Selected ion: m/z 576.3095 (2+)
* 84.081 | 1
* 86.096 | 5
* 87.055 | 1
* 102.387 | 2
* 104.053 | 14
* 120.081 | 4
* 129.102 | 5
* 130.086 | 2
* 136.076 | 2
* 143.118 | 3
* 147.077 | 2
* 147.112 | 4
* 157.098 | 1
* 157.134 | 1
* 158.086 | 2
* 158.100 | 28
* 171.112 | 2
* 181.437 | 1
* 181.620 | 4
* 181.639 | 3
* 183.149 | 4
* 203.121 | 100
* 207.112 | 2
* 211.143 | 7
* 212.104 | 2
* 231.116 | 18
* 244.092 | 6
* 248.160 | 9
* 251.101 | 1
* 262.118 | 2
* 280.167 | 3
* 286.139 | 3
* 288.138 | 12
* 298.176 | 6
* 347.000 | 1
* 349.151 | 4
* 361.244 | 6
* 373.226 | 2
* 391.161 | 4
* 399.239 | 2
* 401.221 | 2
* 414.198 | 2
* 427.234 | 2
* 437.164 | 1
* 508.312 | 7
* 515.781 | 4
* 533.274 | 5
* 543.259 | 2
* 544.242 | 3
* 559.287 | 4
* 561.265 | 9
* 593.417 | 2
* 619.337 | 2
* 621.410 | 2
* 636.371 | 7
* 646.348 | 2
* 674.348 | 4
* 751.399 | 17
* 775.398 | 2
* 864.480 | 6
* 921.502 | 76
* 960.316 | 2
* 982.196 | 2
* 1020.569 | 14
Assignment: MVGLDQFITK 0.99
Chemical formula: C52H86N12O15S; Explained intensity: 73%; Bond coverage: 9 of 9; Precursor neutral mass: 1150.604 Da; Termini: one end was not made by the enzyme; Stretches of unproven order: none
Fragment annotation: a2 (203.121) | y8 (921.502) | b2 (231.116) | y6 (751.399) | immonium M (104.053) | y9 (1020.569) | b3 (288.138) | y2 (248.160) | y5 (636.371) | y4 (508.312) | y3 (361.244) | y7 (864.480) | int. DQ (244.092) | immonium L/I (86.096) | y1-H2O (129.102) | immonium F (120.081) | int. DQF (391.161) | y1 (147.112) | int. GL-CO (143.118) | int. GLD (286.139) | a4 (373.226) | int. GL (171.112) | y1-NH3 (130.086) | int. GLDQ (414.198) | b4 (401.221) | immonium K-NH3 (84.081) | int. VG (157.098)

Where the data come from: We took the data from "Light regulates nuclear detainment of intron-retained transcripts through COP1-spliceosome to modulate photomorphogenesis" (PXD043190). The material is from Arabidopsis thaliana. Experimental condition: genotype: DCS2 overexpression (YFP tag); treatment: immunoprecipitation bait DCS2 (YFP tag). The sample was digested using trypsin. The measurements used Orbitrap Fusion as the mass spectrometer and HCD for fragmentation.